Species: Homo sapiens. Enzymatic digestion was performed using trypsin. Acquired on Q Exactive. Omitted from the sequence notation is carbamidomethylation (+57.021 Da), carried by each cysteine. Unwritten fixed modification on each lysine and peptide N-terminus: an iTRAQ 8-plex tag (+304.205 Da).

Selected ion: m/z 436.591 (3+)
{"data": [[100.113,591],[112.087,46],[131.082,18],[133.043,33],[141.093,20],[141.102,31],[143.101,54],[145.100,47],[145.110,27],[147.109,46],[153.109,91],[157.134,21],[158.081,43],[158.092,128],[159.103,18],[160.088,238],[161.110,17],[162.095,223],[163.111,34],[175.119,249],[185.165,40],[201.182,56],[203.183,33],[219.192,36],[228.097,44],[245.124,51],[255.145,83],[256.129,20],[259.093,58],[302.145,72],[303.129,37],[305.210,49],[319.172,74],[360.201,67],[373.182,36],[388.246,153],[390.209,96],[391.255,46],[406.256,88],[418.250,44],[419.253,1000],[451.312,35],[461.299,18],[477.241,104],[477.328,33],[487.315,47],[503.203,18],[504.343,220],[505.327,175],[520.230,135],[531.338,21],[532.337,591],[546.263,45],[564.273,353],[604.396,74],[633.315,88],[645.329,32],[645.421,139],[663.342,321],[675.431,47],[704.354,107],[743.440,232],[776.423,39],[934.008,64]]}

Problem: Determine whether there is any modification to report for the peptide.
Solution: Modifications to report: none.

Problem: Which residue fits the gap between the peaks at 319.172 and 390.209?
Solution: Observed difference: 71.037. Matching residue: alanine (A). Residue mass: 71.037.

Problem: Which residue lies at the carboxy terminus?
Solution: It is arginine (R).

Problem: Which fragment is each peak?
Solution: 175.12 is y1 +R | 319.17 is y3 +GS | 160.09 is y3²⁺ | 390.21 is y4 +A | 477.24 is y5 +S | 564.27 is y6 +S | 663.34 is y7 +V | 776.42 is y8 +L | 419.25 is b1 +N | 532.34 is b2 +I | 645.42 is b3 +L | 158.09 is y1-NH3 | 245.12 is y2-NH3 | 302.15 is y3-NH3 | 373.18 is y4-NH3 | 546.26 is y6-H2O | 645.33 is y7-H2O | 391.26 is a1 | 504.34 is a2 | 303.13 is int(SSAG) | 112.09 is imm R-NH3 | 305.21 is intact tag

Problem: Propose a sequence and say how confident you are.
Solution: NILVSSAGSR
Confidence: high

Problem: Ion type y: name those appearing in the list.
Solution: y1, y3, y4, y5, y6, y7 and y8.

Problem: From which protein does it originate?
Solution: Collagen alpha-3(VI) chain (COL6A3, P12111), residues 1118 to 1127.